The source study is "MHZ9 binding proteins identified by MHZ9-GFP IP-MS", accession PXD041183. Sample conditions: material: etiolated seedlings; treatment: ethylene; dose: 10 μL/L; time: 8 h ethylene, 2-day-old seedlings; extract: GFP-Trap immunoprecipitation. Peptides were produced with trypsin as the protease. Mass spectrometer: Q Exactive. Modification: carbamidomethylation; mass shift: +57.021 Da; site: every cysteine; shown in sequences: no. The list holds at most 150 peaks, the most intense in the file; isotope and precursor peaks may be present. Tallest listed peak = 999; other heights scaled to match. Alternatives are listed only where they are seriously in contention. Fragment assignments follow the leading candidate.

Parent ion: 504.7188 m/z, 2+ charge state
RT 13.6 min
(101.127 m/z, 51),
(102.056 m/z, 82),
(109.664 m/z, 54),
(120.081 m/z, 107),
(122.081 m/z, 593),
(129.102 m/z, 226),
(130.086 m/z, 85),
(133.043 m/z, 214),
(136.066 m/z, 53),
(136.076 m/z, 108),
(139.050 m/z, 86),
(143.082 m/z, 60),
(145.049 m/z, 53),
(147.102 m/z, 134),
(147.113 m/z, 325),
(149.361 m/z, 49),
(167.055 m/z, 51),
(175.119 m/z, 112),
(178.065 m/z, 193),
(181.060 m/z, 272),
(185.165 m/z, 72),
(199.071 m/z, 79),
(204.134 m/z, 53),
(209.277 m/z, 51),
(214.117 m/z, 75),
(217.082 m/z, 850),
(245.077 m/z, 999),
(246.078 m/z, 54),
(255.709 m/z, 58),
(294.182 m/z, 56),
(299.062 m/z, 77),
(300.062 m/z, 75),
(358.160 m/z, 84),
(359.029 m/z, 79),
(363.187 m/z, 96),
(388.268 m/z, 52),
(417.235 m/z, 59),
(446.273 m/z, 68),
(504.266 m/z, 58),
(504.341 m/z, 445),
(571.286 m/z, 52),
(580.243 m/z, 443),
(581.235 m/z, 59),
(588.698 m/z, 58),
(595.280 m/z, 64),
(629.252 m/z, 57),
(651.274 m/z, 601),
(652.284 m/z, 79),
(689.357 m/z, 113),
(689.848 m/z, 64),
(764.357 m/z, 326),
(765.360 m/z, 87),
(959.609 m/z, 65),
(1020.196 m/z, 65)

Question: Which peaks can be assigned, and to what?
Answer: 147.113 = y1 +K | 363.187 = y3 +SE | 580.243 = y5 +GC | 651.274 = y6 +A | 764.357 = y7 +L | 245.077 = b2 +DE | 358.160 = b3 +L | 129.102 = y1-H2O | 130.086 = y1-NH3 | 217.082 = a2 | 102.056 = immonium E | 133.043 = immonium C(cam) | 246.078 = b2 M+1 | 652.284 = y6 M+1 | 765.360 = y7 M+1

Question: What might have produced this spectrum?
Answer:
* DELAGCSEK 99%

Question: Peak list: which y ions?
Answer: y1, y3, y5, y6 and y7.

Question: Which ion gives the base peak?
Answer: The ion at m/z 245.077 is b2, corresponding to the first 2 residues (DE), charge 1+.